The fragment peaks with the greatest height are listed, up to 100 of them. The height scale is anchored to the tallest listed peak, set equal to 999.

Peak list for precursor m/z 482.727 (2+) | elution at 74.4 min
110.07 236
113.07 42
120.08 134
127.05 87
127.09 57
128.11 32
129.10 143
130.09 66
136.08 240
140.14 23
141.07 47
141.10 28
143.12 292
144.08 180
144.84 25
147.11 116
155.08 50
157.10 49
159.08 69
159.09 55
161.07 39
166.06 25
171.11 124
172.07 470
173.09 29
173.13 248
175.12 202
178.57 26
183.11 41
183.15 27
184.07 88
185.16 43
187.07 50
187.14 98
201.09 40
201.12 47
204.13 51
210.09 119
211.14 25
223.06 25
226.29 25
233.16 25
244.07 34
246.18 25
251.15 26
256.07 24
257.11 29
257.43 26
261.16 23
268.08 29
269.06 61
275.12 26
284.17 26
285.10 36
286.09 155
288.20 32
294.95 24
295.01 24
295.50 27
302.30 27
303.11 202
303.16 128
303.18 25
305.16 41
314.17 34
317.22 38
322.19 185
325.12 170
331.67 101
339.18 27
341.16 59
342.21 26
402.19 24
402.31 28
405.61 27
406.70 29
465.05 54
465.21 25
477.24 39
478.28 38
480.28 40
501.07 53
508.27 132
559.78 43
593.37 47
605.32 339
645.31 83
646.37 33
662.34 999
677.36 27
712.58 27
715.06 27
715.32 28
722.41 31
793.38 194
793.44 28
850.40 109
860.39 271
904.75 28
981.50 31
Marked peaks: 175.12 y1 | 322.19 y2 | 508.27 y3 | 605.32 y4 | 303.16 y4(2+) | 662.34 y5 | 331.67 y5(2+) | 793.38 y6 | 850.40 y7 | 172.07 b2 | 303.11 b3 | 305.16 y2-NH3 | 645.31 y5-NH3 | 285.10 b3-H2O | 286.09 b3-NH3 | 144.08 a2 | 275.12 a3 | 127.09 GP-CO internal | 155.08 GP internal | 341.16 GPW internal | 120.08 imm. F | 159.09 imm. W
Plausible peptides:
#1 NGMGPWFR (99%)
Modified residues: none
Bonds covered: 7 of 7
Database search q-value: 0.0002
Precursor neutral mass: 963.439 Da

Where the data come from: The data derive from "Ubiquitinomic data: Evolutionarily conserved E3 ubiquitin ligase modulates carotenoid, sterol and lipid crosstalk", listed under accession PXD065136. The sample under study is from Phaffia rhodozyma. Sample conditions: strain: CBS 6938; genotype: wild type; material: cells; time: 12 h culture; extract: K-ε-GG ubiquitin remnant peptide enrichment. The digesting enzyme was trypsin. Instrument and fragmentation method: Q Exactive HF-X, HCD.